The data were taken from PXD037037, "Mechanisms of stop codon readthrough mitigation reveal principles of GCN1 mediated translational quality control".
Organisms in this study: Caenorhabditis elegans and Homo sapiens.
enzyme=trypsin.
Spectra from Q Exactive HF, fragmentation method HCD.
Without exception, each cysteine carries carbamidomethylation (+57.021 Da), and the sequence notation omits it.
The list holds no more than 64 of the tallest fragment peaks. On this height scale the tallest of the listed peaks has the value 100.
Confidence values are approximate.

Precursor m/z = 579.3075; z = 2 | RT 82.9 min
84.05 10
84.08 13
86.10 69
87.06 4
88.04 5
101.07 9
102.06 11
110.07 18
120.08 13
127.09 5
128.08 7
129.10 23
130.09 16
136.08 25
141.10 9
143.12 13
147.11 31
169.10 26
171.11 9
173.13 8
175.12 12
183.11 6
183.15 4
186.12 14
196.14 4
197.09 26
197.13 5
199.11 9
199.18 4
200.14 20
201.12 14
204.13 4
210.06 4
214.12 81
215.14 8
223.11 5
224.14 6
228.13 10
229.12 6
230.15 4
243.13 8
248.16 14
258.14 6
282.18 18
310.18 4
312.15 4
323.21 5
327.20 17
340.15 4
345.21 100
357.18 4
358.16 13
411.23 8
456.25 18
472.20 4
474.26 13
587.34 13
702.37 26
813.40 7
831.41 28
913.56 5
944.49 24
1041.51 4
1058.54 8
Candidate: VNLEDIEPTK
Assignment confidence: confident
Modified residues: none | Error: +2.5 ppm | Matched intensity: 75% | Bond coverage: 9 of 9 | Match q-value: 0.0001 | Source protein: Protein kinase domain-containing protein (kin-36, A0A1I6CMA1) | Protein positions: 362-371 | Protein's organism: Caenorhabditis elegans | Residues the ladder does not order: none
Assignments: {"147.11": "y1", "248.16": "y2", "345.21": "y3", "474.26": "y4", "587.34": "y5", "702.37": "y6", "831.41": "y7", "944.49": "y8", "1058.54": "y9", "214.12": "b2", "327.20": "b3", "456.25": "b4", "813.40": "b7", "129.10": "y1-18", "130.09": "y1-17", "230.15": "y2-18", "1041.51": "y9-17", "197.09": "b2-17", "310.18": "b3-17", "186.12": "a2", "171.11": "internal-PT-28", "199.11": "internal-PT", "200.14": "internal-NL-28", "201.12": "internal-DI-28", "215.14": "internal-LE-28", "228.13": "internal-NL", "229.12": "internal-DI", "243.13": "internal-LE", "340.15": "internal-LED-18", "357.18": "internal-NLE", "358.16": "internal-LED", "472.20": "internal-NLED", "84.05": "imm E-18", "84.08": "imm K-17", "86.10": "imm L/I", "87.06": "imm N", "88.04": "imm D", "102.06": "imm E"}